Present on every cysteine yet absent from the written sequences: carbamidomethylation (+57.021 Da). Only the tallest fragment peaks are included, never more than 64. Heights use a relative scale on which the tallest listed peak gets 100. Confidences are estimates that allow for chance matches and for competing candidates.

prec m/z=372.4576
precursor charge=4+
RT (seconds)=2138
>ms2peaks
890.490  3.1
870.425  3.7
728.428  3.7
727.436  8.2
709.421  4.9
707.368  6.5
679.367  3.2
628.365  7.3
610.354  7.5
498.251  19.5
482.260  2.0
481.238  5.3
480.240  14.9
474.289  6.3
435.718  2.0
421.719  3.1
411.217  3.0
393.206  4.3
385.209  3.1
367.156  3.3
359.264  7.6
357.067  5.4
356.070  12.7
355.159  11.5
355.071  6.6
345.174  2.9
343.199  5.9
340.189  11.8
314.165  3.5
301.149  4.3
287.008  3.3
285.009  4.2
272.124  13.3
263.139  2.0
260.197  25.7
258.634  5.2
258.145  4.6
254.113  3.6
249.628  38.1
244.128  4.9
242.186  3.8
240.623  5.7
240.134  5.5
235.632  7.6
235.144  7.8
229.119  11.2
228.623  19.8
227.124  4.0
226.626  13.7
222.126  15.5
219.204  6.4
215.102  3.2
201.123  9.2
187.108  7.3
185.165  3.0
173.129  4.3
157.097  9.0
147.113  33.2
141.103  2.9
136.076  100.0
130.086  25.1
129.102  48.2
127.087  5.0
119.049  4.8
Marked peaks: {"147.113": "y1", "260.197": "y2", "359.264": "y3", "498.251": "y4", "249.628": "y4²⁺", "343.199": "b3", "628.365": "b6", "727.436": "b7", "890.490": "b8", "129.102": "y1-H2O", "130.086": "y1-NH3", "242.186": "y2-H2O", "480.240": "y4-H2O", "240.623": "y4-H2O²⁺", "421.719": "y7-NH3²⁺", "610.354": "b6-H2O", "709.421": "b7-H2O", "173.129": "int. TV-CO", "201.123": "int. TV", "229.119": "int. DL", "235.144": "int. VY-CO", "244.128": "int. KD", "263.139": "int. VY", "136.076": "Y immonium"}
Call: VKDLATVYVDVLK and an aluminium ion in place of three protons (+23.958 Da), position not fixed by the fragments (confidence 90%)
Taxon: Homo sapiens
Measured neutral mass: 1485.801 Da

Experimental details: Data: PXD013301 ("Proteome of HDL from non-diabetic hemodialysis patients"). Sampled organism(s): Homo sapiens. Sample conditions: material: HDL from plasma; clinical group: hemodialysis, non-diabetic. Digestion was done with trypsin. Tandem mass spectra were obtained on Q Exactive.